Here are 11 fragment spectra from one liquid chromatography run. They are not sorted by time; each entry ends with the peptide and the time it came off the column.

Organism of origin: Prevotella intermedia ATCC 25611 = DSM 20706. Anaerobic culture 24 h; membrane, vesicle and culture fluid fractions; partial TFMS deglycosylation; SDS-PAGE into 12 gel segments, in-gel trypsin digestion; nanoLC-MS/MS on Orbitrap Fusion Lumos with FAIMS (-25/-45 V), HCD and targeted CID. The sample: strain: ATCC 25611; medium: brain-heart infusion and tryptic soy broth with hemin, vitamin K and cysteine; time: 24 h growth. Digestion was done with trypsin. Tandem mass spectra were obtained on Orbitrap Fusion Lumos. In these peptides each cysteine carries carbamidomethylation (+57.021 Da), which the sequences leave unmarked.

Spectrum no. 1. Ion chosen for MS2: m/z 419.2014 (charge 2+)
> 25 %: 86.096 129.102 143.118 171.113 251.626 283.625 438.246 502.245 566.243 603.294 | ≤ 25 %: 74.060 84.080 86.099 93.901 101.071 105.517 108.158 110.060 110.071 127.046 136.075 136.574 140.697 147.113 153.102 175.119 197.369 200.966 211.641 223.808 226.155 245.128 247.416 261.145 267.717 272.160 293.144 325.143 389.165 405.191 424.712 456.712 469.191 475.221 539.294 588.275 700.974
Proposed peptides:
1. GLTPM(+15.99)M(+15.99)R - 0.95
What each peak is: y1 at 175.119 | y3 at 469.191 | y4 at 566.243 | y4^2 at 283.625 | b2 at 171.113 | b3 at 272.160 | y3-64 at 405.191 | y4-64 at 502.245 | y4-64^2 at 251.626 | y5-64 at 603.294 | y5-18^2 at 325.143 | b2-18 at 153.102 | a2 at 143.118 | T immonium at 74.060 | L/I immonium at 86.096
Eluted at 20.4 min

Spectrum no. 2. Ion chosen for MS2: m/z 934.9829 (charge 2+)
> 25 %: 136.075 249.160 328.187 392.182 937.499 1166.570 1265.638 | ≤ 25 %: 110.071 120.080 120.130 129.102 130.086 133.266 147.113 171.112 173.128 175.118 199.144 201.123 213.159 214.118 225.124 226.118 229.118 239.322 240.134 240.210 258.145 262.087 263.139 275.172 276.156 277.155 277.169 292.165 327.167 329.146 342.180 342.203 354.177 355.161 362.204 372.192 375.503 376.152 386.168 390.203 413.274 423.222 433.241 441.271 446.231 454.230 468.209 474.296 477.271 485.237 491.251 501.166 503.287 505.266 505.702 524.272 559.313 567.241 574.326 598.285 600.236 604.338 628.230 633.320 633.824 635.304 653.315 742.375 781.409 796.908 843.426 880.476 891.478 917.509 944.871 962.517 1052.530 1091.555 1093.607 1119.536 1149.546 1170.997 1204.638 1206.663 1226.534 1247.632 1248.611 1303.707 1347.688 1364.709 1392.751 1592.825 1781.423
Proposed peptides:
1. YIDLVVNDGVKETFEK - 0.99
What each peak is: y1 at 147.113 | y2 at 276.156 | y3 at 423.222 | y4 at 524.272 | y5 at 653.315 | y6 at 781.409 | y7 at 880.476 | y8 at 937.499 | y9 at 1052.530 | y10 at 1166.570 | y11 at 1265.638 | y11^2 at 633.320 | y12 at 1364.709 | y14 at 1592.825 | y14^2 at 796.908 | b2 at 277.155 | b3 at 392.182 | b4 at 505.266 | b5 at 604.338 | y1-18 at 129.102 | y1-17 at 130.086 | y2-18 at 258.145 | y5-18 at 635.304 | y10-17 at 1149.546 | y11-18 at 1247.632 | y11-17 at 1248.611 | y12-17 at 1347.688 | a2 at 249.160 | a4 at 477.271 | internal VV at 199.144 | internal ID-28 at 201.123 | internal LV at 213.159 | internal VN at 214.118 | internal ID at 229.118 | internal DLV at 328.187 | internal VND at 329.146 | internal IDL at 342.203 | internal VNDG at 386.168 | internal IDLV at 441.271 | F immonium at 120.080 | Y immonium at 136.075 | y11^2 13C at 633.824
Eluted at 40.2 min

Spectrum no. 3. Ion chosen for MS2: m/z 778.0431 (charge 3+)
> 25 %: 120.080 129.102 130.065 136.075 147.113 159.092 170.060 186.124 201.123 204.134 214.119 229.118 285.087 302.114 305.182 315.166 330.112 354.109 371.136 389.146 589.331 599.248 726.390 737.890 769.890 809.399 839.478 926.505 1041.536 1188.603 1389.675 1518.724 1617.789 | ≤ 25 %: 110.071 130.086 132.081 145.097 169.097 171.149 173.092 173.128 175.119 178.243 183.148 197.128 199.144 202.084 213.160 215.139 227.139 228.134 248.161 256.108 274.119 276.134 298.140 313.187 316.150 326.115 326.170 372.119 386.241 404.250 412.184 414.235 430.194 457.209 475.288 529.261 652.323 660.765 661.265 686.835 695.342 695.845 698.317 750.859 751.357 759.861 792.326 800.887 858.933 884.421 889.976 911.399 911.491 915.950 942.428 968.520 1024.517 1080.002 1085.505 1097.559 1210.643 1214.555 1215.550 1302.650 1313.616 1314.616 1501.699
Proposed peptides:
1. WDSINVVESNFDSLHNAVTGK - 0.99
What each peak is: y1 at 147.113 | y2 at 204.134 | y3 at 305.182 | y4 at 404.250 | y5 at 475.288 | y6 at 589.331 | y7 at 726.390 | y8 at 839.478 | y9 at 926.505 | y10 at 1041.536 | y11 at 1188.603 | y12 at 1302.650 | y13 at 1389.675 | y13^2 at 695.342 | y14 at 1518.724 | y14^2 at 759.861 | y15 at 1617.789 | y15^2 at 809.399 | y16^2 at 858.933 | y17^2 at 915.950 | b2 at 302.114 | b3 at 389.146 | y1-18 at 129.102 | y1-17 at 130.086 | y2-18 at 186.124 | y4-18 at 386.241 | y13-17^2 at 686.835 | y14-17 at 1501.699 | y14-18^2 at 750.859 | y14-17^2 at 751.357 | y15-17^2 at 800.887 | b3-18 at 371.136 | b5-17 at 599.248 | b6-17 at 698.317 | a2 at 274.119 | internal VV-28 at 171.149 | internal SI-28 at 173.128 | internal VV at 199.144 | internal SI at 201.123 | internal SN at 202.084 | internal NV at 214.119 | internal IN at 228.134 | internal VE at 229.118 | internal DSI-18 at 298.140 | internal NVV at 313.187 | internal SIN at 315.166 | internal DSI at 316.150 | internal SINV at 414.235 | internal DSIN at 430.194 | H immonium at 110.071 | F immonium at 120.080 | W immonium at 159.092 | y13^2 13C at 695.845
Eluted at 46.9 min

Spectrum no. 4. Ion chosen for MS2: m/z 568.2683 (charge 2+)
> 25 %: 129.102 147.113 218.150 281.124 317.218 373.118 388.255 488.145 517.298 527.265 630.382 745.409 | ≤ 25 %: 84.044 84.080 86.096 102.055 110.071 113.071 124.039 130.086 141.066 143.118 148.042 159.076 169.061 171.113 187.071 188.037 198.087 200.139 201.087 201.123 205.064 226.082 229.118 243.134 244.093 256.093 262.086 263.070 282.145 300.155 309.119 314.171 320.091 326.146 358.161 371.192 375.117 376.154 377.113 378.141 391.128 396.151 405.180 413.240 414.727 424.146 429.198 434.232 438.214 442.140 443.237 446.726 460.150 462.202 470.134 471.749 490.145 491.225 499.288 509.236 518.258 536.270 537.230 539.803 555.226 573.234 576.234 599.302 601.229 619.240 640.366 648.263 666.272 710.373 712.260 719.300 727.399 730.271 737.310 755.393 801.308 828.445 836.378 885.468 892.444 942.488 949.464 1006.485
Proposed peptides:
1. EGGM(+15.99)DIEAVAK - 0.99
What each peak is: y1 at 147.113 | y2 at 218.150 | y3 at 317.218 | y4 at 388.255 | y5 at 517.298 | y6 at 630.382 | y7 at 745.409 | y8 at 892.444 | y8^2 at 446.726 | y9 at 949.464 | y10 at 1006.485 | b2 at 187.071 | b3 at 244.093 | b4 at 391.128 | b6 at 619.240 | y1-18 at 129.102 | y1-17 at 130.086 | y2-18 at 200.139 | y2-17 at 201.123 | y5-18 at 499.288 | y7-18 at 727.399 | y8-64 at 828.445 | y8-64^2 at 414.727 | y8-17^2 at 438.214 | y9-64 at 885.468 | y10-64 at 942.488 | b2-18 at 169.061 | b3-18 at 226.082 | b4-18 at 373.118 | b5-18 at 488.145 | b6-18 at 601.229 | b7-18 at 730.271 | b8-18 at 801.308 | a1 at 102.055 | a2 at 159.076 | parent-64^2 at 536.270 | internal AV-28 at 143.118 | internal AV at 171.113 | internal EA at 201.087 | internal GM(+15.99) at 205.064 | internal DI at 229.118 | internal IE at 243.134 | internal GGM(+15.99) at 262.086 | internal M(+15.99)D at 263.070 | internal EAV-18 at 282.145 | internal EAV at 300.155 | internal IEA at 314.171 | internal GM(+15.99)D at 320.091 | internal DIE at 358.161 | internal EAVA at 371.192 | internal M(+15.99)DI at 376.154 | internal GGM(+15.99)D at 377.113 | internal IEAV at 413.240 | internal DIEA at 429.198 | E-18 immonium at 84.044 | K-17 immonium at 84.080 | L/I immonium at 86.096
Eluted at 25.8 min

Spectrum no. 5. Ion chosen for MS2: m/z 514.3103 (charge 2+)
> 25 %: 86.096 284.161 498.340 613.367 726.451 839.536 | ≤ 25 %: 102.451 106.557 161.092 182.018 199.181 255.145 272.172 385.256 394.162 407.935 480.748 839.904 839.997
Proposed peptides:
1. STLLDLIPR - 0.99
What each peak is: y2 at 272.172 | y3 at 385.256 | y4 at 498.340 | y5 at 613.367 | y6 at 726.451 | y7 at 839.536 | y2-17 at 255.145 | b3-18 at 284.161 | a2 at 161.092 | L/I immonium at 86.096
Eluted at 50.8 min

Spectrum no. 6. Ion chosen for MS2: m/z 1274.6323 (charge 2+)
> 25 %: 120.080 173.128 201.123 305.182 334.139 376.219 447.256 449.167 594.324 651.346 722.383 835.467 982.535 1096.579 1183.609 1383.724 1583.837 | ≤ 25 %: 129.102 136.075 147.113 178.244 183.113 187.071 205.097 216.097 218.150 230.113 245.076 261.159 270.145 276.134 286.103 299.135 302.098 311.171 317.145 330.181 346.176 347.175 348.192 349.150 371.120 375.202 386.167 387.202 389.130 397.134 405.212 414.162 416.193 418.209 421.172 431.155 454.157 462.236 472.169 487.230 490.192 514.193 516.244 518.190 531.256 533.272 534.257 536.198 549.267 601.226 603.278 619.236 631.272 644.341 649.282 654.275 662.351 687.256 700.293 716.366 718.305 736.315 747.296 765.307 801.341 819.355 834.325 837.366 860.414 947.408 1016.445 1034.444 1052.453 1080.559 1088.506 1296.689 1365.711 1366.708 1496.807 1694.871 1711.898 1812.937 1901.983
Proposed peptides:
1. SIFGEDSTQSISLSNFLAGFAASAK - 0.99
What each peak is: y1 at 147.113 | y2 at 218.150 | y3 at 305.182 | y4 at 376.219 | y5 at 447.256 | y6 at 594.324 | y7 at 651.346 | y8 at 722.383 | y9 at 835.467 | y10 at 982.535 | y11 at 1096.579 | y12 at 1183.609 | y13 at 1296.689 | y14 at 1383.724 | y15 at 1496.807 | y16 at 1583.837 | y17 at 1711.898 | y18 at 1812.937 | b2 at 201.123 | b3 at 348.192 | b4 at 405.212 | b5 at 534.257 | b6 at 649.282 | b7 at 736.315 | b8 at 837.366 | b10 at 1052.453 | y1-18 at 129.102 | y14-18 at 1365.711 | y14-17 at 1366.708 | y17-17 at 1694.871 | b2-18 at 183.113 | b3-18 at 330.181 | b4-18 at 387.202 | b5-18 at 516.244 | b6-18 at 631.272 | b7-18 at 718.305 | b8-18 at 819.355 | b9-18 at 947.408 | b10-18 at 1034.444 | a2 at 173.128 | internal GE at 187.071 | internal FG at 205.097 | internal QS at 216.097 | internal TQ at 230.113 | internal ED at 245.076 | internal IF at 261.159 | internal AGF at 276.134 | internal STQ-18 at 299.135 | internal GED at 302.098 | internal STQ at 317.145 | internal FGE at 334.139 | internal SNF at 349.150 | internal NFL at 375.202 | internal GEDS at 389.130 | internal FGED at 449.167 | internal LSNF at 462.236 | F immonium at 120.080
Eluted at 62.8 min

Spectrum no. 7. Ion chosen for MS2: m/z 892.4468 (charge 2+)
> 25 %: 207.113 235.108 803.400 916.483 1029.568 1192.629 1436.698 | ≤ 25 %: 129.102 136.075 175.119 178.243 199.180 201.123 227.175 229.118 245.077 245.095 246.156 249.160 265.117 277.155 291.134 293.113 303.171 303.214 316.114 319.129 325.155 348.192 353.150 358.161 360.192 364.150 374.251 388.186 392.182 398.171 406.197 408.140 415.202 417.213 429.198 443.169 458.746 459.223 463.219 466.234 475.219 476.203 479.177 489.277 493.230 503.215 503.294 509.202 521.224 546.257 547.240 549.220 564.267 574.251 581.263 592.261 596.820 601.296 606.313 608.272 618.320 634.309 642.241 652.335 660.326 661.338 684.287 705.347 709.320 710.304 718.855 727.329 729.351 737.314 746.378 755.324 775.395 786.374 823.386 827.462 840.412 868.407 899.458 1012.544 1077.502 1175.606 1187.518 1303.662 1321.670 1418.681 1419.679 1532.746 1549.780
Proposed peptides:
1. AYLDEYIIGQDEAKR - 0.99
What each peak is: y1 at 175.119 | y2 at 303.214 | y3 at 374.251 | y4 at 503.294 | y5 at 618.320 | y6 at 746.378 | y7 at 803.400 | y8 at 916.483 | y8^2 at 458.746 | y9 at 1029.568 | y10 at 1192.629 | y10^2 at 596.820 | y11 at 1321.670 | y11^2 at 661.338 | y12 at 1436.698 | y12^2 at 718.855 | y13 at 1549.780 | y13^2 at 775.395 | b2 at 235.108 | b3 at 348.192 | b4 at 463.219 | b5 at 592.261 | b6 at 755.324 | b7 at 868.407 | y5-17 at 601.296 | y6-17 at 729.351 | y7-17 at 786.374 | y8-17 at 899.458 | y9-17 at 1012.544 | y10-17 at 1175.606 | y11-18 at 1303.662 | y11-18^2 at 652.335 | y12-18 at 1418.681 | y12-17 at 1419.679 | y13-17 at 1532.746 | b5-18 at 574.251 | b6-18 at 737.314 | a2 at 207.113 | a5 at 564.267 | a6 at 727.329 | a7 at 840.412 | internal II-28 at 199.180 | internal LD-28 at 201.123 | internal II at 227.175 | internal LD at 229.118 | internal DE at 245.077 | internal YL-28 at 249.160 | internal EY-28 at 265.117 | internal YL at 277.155 | internal EY at 293.113 | internal DEA at 316.114 | internal LDE at 358.161 | internal EYI-18 at 388.186 | internal YLD at 392.182 | internal EYI at 406.197 | internal DEY at 408.140 | internal YLDE at 521.224 | Y immonium at 136.075
Eluted at 37.5 min

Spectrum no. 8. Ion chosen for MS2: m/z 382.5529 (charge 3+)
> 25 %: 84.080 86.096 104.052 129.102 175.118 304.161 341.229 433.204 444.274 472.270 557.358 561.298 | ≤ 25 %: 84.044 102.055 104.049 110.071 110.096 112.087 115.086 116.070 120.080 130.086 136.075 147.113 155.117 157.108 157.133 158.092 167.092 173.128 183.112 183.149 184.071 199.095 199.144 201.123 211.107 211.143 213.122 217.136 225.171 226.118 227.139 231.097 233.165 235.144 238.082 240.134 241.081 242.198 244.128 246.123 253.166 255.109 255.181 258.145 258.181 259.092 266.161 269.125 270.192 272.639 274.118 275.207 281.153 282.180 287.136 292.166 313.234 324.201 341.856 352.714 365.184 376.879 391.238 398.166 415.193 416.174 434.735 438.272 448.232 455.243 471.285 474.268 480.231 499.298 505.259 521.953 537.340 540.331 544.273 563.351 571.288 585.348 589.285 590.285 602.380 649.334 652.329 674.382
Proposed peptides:
1. RIAMLKEER - 0.99
What each peak is: y1 at 175.118 | y2 at 304.161 | y3 at 433.204 | y4 at 561.298 | y4^2 at 281.153 | y5 at 674.382 | b2 at 270.192 | b3 at 341.229 | b4 at 472.270 | b5 at 585.348 | y1-18 at 157.108 | y1-17 at 158.092 | y2-17 at 287.136 | y3-18 at 415.193 | y3-17 at 416.174 | y4-17 at 544.273 | y4-17^2 at 272.639 | b2-17 at 253.166 | b3-17 at 324.201 | b4-17 at 455.243 | a2 at 242.198 | a3 at 313.234 | a4 at 444.274 | a5 at 557.358 | parent-17^3 at 376.879 | internal EE-28 at 231.097 | internal KE-18 at 240.134 | internal EE-18 at 241.081 | internal KE at 258.145 | internal EE at 259.092 | E-18 immonium at 84.044 | K-17 immonium at 84.080 | L/I immonium at 86.096 | E immonium at 102.055 | M immonium at 104.052 | R-17 immonium at 112.087
Eluted at 22.4 min

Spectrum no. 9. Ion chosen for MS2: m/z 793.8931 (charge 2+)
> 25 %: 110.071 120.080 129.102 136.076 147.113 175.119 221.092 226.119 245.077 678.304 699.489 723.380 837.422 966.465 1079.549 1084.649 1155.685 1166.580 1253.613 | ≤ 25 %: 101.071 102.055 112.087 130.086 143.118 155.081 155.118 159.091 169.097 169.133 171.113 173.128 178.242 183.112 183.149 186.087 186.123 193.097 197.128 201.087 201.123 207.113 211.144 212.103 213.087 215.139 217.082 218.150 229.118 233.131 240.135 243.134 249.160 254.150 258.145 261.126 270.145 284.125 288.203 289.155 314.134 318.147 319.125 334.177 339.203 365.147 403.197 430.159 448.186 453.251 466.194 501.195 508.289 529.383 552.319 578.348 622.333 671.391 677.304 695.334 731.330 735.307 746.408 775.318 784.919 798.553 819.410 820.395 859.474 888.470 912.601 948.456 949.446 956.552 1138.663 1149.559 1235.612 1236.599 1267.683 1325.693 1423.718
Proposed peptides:
1. YGLSSLENTNGYIR - 0.99
What each peak is: y1 at 175.119 | y2 at 288.203 | y4 at 508.289 | y5 at 622.333 | y6 at 723.380 | y7 at 837.422 | y8 at 966.465 | y9 at 1079.549 | y10 at 1166.580 | y11 at 1253.613 | y13 at 1423.718 | b2 at 221.092 | b3 at 334.177 | y7-18 at 819.410 | y7-17 at 820.395 | y8-18 at 948.456 | y8-17 at 949.446 | y10-17 at 1149.559 | y11-18 at 1235.612 | b4-18 at 403.197 | a2 at 193.097 | internal GLS-18 at 240.135 | internal GLS at 258.145 | E immonium at 102.055 | R-17 immonium at 112.087 | Y immonium at 136.076
Eluted at 39.8 min

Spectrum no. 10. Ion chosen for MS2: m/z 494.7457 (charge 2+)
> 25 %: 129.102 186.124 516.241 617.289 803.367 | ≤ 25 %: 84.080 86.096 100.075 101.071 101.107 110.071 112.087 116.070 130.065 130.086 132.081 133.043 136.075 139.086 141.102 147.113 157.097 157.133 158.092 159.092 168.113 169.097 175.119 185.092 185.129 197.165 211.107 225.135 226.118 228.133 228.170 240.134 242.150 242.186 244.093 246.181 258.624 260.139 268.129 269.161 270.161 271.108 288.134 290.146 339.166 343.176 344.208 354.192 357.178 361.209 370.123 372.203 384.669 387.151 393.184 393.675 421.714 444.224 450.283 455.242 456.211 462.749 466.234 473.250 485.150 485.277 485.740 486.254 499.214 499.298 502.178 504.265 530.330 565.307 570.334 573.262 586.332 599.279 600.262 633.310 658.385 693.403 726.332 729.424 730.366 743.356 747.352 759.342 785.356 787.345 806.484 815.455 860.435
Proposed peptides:
1. GKWTPEDR - 0.99
What each peak is: y1 at 175.119 | y2 at 290.146 | y4 at 516.241 | y4^2 at 258.624 | y5 at 617.289 | y6 at 803.367 | y7^2 at 466.234 | b2 at 186.124 | b3 at 372.203 | b4 at 473.250 | y1-17 at 158.092 | y4-17 at 499.214 | y5-18 at 599.279 | y5-17 at 600.262 | y6-18 at 785.356 | y6-18^2 at 393.184 | y6-17^2 at 393.675 | b2-18 at 168.113 | b2-17 at 169.097 | b3-18 at 354.192 | b4-18 at 455.242 | a3 at 344.208 | parent-18^2 at 485.740 | internal WT-28 at 260.139 | internal WT at 288.134 | K-17 immonium at 84.080 | K immonium at 101.107 | R-17 immonium at 112.087 | W immonium at 159.092
Eluted at 20.8 min

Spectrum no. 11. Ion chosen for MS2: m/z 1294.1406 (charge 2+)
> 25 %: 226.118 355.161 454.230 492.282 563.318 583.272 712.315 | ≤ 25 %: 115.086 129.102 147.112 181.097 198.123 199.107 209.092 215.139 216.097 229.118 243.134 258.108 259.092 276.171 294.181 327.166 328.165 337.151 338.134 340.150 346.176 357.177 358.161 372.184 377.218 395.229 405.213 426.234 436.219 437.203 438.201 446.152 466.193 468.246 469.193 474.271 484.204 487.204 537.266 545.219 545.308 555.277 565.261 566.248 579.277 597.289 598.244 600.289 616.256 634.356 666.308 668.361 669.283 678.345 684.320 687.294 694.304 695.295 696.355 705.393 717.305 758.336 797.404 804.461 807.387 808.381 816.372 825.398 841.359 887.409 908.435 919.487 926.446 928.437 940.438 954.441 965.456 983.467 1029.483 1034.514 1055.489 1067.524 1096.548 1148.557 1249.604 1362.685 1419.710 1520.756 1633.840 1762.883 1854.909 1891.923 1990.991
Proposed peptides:
1. EIPQEVEELTGITNDDVAAAPTFK - 0.99
What each peak is: y1 at 147.112 | y2 at 294.181 | y3 at 395.229 | y4 at 492.282 | y5 at 563.318 | y6 at 634.356 | y7 at 705.393 | y8 at 804.461 | y9 at 919.487 | y10 at 1034.514 | y11 at 1148.557 | y12 at 1249.604 | y13 at 1362.685 | y14 at 1419.710 | y15 at 1520.756 | y16 at 1633.840 | y17 at 1762.883 | y18 at 1891.923 | y19 at 1990.991 | b2 at 243.134 | b4 at 468.246 | b5 at 597.289 | b6 at 696.355 | b7 at 825.398 | b8 at 954.441 | b9 at 1067.524 | y1-18 at 129.102 | y2-18 at 276.171 | y3-18 at 377.218 | y4-18 at 474.271 | y5-18 at 545.308 | b5-18 at 579.277 | b6-18 at 678.345 | b7-18 at 807.387 | a2 at 215.139 | a6 at 668.361 | a7 at 797.404 | a8 at 926.446 | internal PT-18 at 181.097 | internal PQ-28 at 198.123 | internal PT at 199.107 | internal TN at 216.097 | internal PQ at 226.118 | internal EV at 229.118 | internal QE at 258.108 | internal EE at 259.092 | internal PTF-18 at 328.165 | internal PQE-18 at 337.151 | internal EVE-18 at 340.150 | internal PTF at 346.176 | internal PQE at 355.161 | internal QEV at 357.177 | internal EVE at 358.161 | internal TNDD at 446.152 | internal PQEV at 454.230 | internal EVEE at 487.204 | internal PQEVE at 583.272 | internal PQEVEE at 712.315
Eluted at 52.3 min